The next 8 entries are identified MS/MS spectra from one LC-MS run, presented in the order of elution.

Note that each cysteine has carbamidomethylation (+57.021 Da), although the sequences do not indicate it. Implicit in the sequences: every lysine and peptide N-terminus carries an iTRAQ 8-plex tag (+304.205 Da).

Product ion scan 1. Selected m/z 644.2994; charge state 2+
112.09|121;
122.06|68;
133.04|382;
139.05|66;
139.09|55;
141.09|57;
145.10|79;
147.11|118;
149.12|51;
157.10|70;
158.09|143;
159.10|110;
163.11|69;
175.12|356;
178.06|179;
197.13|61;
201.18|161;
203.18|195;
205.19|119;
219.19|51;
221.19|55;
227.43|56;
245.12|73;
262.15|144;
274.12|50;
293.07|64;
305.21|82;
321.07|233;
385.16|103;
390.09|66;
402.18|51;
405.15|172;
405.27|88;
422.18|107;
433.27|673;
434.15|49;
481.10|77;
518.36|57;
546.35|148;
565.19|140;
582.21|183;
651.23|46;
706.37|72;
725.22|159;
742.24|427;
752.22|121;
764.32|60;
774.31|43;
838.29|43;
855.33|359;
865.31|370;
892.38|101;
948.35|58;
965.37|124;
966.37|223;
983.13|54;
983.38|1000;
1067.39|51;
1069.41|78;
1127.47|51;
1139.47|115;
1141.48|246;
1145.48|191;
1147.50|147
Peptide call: QICCCSR [99%]
Explained intensity: 41%
Assigned peaks:
m/z 175.12: y1
m/z 262.15: y2
m/z 422.18: y3
m/z 582.21: y4
m/z 742.24: y5
m/z 855.33: y6
m/z 433.27: b1
m/z 546.35: b2
m/z 158.09: y1-17
m/z 245.12: y2-17
m/z 405.15: y3-17
m/z 565.19: y4-17
m/z 725.22: y5-17
m/z 405.27: a1
m/z 518.36: a2
m/z 434.15: ICC internal
m/z 481.10: CCC internal
m/z 112.09: imm(R-17)
m/z 133.04: imm(C(cam))

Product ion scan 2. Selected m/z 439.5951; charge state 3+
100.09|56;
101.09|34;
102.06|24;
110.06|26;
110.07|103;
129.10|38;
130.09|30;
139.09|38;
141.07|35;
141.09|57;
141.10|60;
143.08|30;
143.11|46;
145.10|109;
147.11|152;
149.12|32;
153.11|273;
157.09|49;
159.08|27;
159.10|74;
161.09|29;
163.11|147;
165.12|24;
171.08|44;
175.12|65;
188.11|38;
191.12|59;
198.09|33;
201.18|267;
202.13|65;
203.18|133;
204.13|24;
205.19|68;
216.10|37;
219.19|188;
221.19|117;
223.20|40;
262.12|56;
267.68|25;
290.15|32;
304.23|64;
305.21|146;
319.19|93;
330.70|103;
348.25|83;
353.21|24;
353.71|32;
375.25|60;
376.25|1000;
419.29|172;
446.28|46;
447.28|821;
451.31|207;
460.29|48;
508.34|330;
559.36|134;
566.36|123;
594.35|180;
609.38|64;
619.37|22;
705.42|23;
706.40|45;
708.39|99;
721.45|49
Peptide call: AAFNTGK [99%]
Explained intensity: 51%
Assigned peaks:
m/z 451.31: y1
m/z 508.34: y2
m/z 609.38: y3
m/z 376.25: b1
m/z 447.28: b2
m/z 594.35: b3
m/z 708.39: b4
m/z 705.42: y4-18
m/z 706.40: y4-17
m/z 353.21: y4-18^2
m/z 353.71: y4-17^2
m/z 348.25: a1
m/z 419.29: a2
m/z 566.36: a3
m/z 198.09: NT-18 internal
m/z 216.10: NT internal
m/z 305.21: intact tag

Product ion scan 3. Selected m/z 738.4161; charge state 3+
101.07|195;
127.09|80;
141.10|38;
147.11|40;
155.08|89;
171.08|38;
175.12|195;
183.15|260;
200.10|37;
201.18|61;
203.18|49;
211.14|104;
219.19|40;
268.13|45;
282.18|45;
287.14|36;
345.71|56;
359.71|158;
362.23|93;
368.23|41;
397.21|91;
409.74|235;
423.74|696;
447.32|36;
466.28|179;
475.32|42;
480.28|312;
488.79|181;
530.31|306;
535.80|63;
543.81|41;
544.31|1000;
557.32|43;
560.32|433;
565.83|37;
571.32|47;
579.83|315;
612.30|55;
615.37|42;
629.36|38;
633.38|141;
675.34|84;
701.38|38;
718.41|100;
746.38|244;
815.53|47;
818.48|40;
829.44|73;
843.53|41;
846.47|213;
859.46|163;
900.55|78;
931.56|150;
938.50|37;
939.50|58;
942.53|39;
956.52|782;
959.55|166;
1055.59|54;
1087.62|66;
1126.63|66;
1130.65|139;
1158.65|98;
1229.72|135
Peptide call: RQEQIQAVPLADSQAVR [99%]
Explained intensity: 74%
Assigned peaks:
m/z 175.12: y1
m/z 560.32: y5
m/z 675.34: y6
m/z 746.38: y7
m/z 859.46: y8
m/z 956.52: y9
m/z 1055.59: y10
m/z 1126.63: y11
m/z 718.41: b3
m/z 359.71: b3^2
m/z 846.47: b4
m/z 423.74: b4^2
m/z 959.55: b5
m/z 480.28: b5^2
m/z 1087.62: b6
m/z 544.31: b6^2
m/z 1158.65: b7
m/z 579.83: b7^2
m/z 629.36: b8^2
m/z 938.50: y9-18
m/z 939.50: y9-17
m/z 701.38: b3-17
m/z 829.44: b4-17
m/z 942.53: b5-17
m/z 535.80: b6-17^2
m/z 571.32: b7-17^2
m/z 818.48: a4
m/z 931.56: a5
m/z 1130.65: a7
m/z 183.15: PL-28 internal
m/z 200.10: QA internal
m/z 211.14: PL internal
m/z 282.18: PLA internal
m/z 287.14: SQA internal
m/z 397.21: PLAD internal
m/z 101.07: imm(Q)

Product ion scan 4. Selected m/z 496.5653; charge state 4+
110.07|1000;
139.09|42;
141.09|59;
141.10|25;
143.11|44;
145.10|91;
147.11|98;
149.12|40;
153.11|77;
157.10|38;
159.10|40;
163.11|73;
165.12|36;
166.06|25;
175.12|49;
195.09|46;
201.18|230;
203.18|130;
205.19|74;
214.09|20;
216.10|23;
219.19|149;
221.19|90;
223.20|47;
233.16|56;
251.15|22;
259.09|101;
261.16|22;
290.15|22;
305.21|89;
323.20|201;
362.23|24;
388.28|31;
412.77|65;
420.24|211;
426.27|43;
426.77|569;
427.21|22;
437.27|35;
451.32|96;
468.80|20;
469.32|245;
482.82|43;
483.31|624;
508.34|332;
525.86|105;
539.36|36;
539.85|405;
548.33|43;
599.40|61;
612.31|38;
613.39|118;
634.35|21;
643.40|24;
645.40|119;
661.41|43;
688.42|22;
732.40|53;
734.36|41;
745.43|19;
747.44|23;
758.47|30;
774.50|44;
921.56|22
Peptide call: DKIIFLHGK [99%]
Explained intensity: 60%
Assigned peaks:
m/z 451.32: y1
m/z 508.34: y2
m/z 645.40: y3
m/z 323.20: y3^2
m/z 758.47: y4
m/z 420.24: b1
m/z 426.77: b2^2
m/z 483.31: b3^2
m/z 539.85: b4^2
m/z 613.39: b5^2
m/z 661.41: b6-17^2
m/z 195.09: HG internal
m/z 233.16: IF-28 internal
m/z 251.15: LH internal
m/z 261.16: IF internal
m/z 110.07: imm(H)
m/z 305.21: intact tag

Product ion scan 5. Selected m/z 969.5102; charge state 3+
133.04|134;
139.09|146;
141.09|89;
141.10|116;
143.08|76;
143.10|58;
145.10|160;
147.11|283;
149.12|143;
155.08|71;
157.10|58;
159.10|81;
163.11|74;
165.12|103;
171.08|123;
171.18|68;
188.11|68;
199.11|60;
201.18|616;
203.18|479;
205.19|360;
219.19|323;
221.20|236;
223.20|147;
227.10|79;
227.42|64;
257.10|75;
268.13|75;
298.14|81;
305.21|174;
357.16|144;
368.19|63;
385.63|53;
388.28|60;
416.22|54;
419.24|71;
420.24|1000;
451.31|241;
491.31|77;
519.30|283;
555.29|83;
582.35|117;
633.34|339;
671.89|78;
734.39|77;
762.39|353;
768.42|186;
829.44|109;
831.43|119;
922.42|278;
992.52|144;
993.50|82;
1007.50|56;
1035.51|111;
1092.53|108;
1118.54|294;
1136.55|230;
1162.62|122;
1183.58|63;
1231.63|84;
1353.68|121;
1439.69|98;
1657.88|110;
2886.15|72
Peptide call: DVNECLTIPEACKGEMK [99%]
Explained intensity: 43% | From protein: EGF-containing fibulin-like extracellular matrix protein 2 (EFEMP2, A0A452EXQ1) | Species: Capra hircus
Assigned peaks:
m/z 451.31: y1
m/z 582.35: y2
m/z 768.42: y4
m/z 1657.88: y9
m/z 829.44: y9^2
m/z 420.24: b1
m/z 519.30: b2
m/z 633.34: b3
m/z 762.39: b4
m/z 922.42: b5
m/z 1035.51: b6
m/z 1136.55: b7
m/z 1118.54: b7-18
m/z 1231.63: b8-18
m/z 491.31: a2
m/z 734.39: a4
m/z 1007.50: a6
m/z 298.14: PEA internal
m/z 133.04: imm(C(cam))
m/z 305.21: intact tag

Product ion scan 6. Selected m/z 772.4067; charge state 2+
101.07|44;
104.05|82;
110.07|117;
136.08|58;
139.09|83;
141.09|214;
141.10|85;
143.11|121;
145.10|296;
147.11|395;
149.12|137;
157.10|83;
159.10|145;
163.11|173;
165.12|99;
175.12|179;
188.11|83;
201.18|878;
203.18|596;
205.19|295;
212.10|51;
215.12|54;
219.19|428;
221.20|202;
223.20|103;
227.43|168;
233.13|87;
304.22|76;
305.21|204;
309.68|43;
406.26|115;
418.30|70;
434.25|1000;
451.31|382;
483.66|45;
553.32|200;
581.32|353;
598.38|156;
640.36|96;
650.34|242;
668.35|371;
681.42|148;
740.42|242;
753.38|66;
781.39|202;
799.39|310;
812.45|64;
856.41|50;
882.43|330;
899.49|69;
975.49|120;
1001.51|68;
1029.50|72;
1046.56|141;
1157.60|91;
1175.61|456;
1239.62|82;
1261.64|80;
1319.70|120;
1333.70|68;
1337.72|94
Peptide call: EFSMM[Oxidation]FK [98%]
Explained intensity: 40%
Assigned peaks:
m/z 451.31: y1
m/z 598.38: y2
m/z 434.25: b1
m/z 581.32: b2
m/z 668.35: b3
m/z 799.39: b4
m/z 681.42: y3-64
m/z 812.45: y4-64
m/z 899.49: y5-64
m/z 1046.56: y6-64
m/z 650.34: b3-18
m/z 781.39: b4-18
m/z 882.43: b5-64
m/z 1029.50: b6-64
m/z 406.26: a1
m/z 553.32: a2
m/z 640.36: a3
m/z 104.05: imm(M)
m/z 305.21: intact tag

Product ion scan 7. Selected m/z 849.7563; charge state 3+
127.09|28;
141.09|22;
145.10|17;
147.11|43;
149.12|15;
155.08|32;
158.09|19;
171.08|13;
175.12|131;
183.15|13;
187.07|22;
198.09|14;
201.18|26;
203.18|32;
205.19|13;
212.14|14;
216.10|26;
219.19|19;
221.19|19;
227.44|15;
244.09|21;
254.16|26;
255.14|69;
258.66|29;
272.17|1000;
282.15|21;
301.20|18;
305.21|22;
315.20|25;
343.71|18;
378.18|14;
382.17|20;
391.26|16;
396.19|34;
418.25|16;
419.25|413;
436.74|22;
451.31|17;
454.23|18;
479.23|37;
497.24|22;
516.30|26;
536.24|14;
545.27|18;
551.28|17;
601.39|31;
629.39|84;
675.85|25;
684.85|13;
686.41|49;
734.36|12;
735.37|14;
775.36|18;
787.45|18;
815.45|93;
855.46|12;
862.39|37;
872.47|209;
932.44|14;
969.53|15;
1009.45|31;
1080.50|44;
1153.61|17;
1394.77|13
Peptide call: NPLGEGPPSNTVAFSTESADPR [99%]
Explained intensity: 81%
Assigned peaks:
m/z 175.12: y1
m/z 272.17: y2
m/z 545.27: y5
m/z 775.36: y7
m/z 862.39: y8
m/z 1009.45: y9
m/z 1080.50: y10
m/z 419.25: b1
m/z 516.30: b2
m/z 629.39: b3
m/z 686.41: b4
m/z 815.45: b5
m/z 872.47: b6
m/z 969.53: b7
m/z 1153.61: b9
m/z 158.09: y1-17
m/z 254.16: y2-18
m/z 255.14: y2-17
m/z 855.46: b6-17
m/z 391.26: a1
m/z 601.39: a3
m/z 787.45: a5
m/z 127.09: GP-28 internal
m/z 155.08: GP internal
m/z 187.07: GE internal
m/z 198.09: NT-18 internal
m/z 216.10: NT internal
m/z 244.09: GEG internal
m/z 282.15: PPS internal
m/z 396.19: PPSN internal
m/z 454.23: PLGEG internal
m/z 497.24: PPSNT internal
m/z 551.28: PLGEGP internal

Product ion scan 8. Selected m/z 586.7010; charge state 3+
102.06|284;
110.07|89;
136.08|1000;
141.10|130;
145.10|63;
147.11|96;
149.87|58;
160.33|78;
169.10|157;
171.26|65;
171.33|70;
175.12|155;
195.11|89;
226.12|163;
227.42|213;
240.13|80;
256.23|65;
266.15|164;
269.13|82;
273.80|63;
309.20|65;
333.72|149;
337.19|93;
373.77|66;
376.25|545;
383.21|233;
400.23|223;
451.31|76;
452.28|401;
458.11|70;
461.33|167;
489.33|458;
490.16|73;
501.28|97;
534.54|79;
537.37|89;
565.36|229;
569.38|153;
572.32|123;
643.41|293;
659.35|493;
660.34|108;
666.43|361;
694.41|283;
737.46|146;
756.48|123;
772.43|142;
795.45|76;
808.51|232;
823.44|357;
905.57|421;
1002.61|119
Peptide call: ALPGLPPAAPPLLAR [99%]
Explained intensity: 38%
Assigned peaks:
m/z 175.12: y1
m/z 569.38: y5
m/z 666.43: y6
m/z 333.72: y6^2
m/z 737.46: y7
m/z 808.51: y8
m/z 905.57: y9
m/z 1002.61: y10
m/z 376.25: b1
m/z 489.33: b2
m/z 643.41: b4
m/z 756.48: b5
m/z 461.33: a2
m/z 240.13: PAA internal
m/z 266.15: PPA internal
m/z 337.19: PPAA internal
Looks chimeric with: FLEEYLSATPQR [z=3] - y3 400.23, b2 565.36, y5 572.32, y6 659.35, b3 694.41, y7 772.43, b4 823.44

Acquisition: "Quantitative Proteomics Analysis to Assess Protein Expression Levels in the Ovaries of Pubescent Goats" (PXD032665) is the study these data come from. The material is from Capra hircus. Conditions of this sample: strain: Anhui white goat; material: ovary; itraq mix: prepubertal and pubertal ovaries. Enzyme used for proteolysis: trypsin. Instrument | Q Exactive HF.